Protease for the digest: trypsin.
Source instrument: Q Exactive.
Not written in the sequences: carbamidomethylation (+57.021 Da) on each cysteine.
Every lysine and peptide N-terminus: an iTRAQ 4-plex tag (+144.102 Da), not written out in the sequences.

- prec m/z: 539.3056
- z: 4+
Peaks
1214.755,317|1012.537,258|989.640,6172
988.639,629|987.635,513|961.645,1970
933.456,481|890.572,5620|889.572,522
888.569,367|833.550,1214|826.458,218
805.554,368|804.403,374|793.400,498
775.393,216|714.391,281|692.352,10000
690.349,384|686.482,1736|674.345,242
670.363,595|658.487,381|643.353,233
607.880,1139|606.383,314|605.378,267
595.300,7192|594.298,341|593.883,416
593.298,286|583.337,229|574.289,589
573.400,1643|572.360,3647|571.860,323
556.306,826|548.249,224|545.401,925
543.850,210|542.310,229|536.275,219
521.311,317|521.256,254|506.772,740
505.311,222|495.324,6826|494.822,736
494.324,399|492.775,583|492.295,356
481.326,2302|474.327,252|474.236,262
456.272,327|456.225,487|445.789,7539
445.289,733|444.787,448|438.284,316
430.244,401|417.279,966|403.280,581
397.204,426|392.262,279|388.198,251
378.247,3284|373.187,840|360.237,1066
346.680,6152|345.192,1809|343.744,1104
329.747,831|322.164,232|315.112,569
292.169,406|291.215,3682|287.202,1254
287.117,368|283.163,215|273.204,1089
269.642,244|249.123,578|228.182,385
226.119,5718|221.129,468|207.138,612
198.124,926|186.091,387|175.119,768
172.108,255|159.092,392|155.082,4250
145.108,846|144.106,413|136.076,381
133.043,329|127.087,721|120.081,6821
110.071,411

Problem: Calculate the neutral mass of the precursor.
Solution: Neutral mass = 4 × (m/z − 1.00728) = 2153.193 Da.

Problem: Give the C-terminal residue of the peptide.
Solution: Lysine, symbol K.

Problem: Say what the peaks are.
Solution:
120.081 → imm(F)
127.087 → internal-PG-CO
133.043 → imm(C(cam))
145.108 → whole tag
155.082 → internal-PG
221.129 → internal-FT-CO
226.119 → internal-PGA
249.123 → internal-FT
269.642 → y3^2+
273.204 → y1-H2O
287.202 → b3^2+
291.215 → y1
315.112 → internal-PGC
343.744 → b4^2+
346.680 → y5^2+
360.237 → y2-H2O
373.187 → internal-PGAF
378.247 → y2
388.198 → y6-H2O^2+
397.204 → y6^2+
417.279 → b5^2+
445.789 → b6^2+
474.236 → internal-PGAFT
474.327 → b2
495.324 → b7^2+
521.256 → y3-NH3
543.850 → b8^2+
545.401 → a3
572.360 → b9^2+
573.400 → b3
574.289 → y10-H2O^2+
595.300 → y4
607.880 → b10^2+
658.487 → a4
674.345 → y5-H2O
686.482 → b4
692.352 → y5
775.393 → y6-H2O
793.400 → y6
805.554 → a5
833.550 → b5
890.572 → b6
961.645 → a7
989.640 → b7
1214.755 → b10

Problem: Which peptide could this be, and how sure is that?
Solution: KGVLFGVPGAFTPGCSK, probability 0.99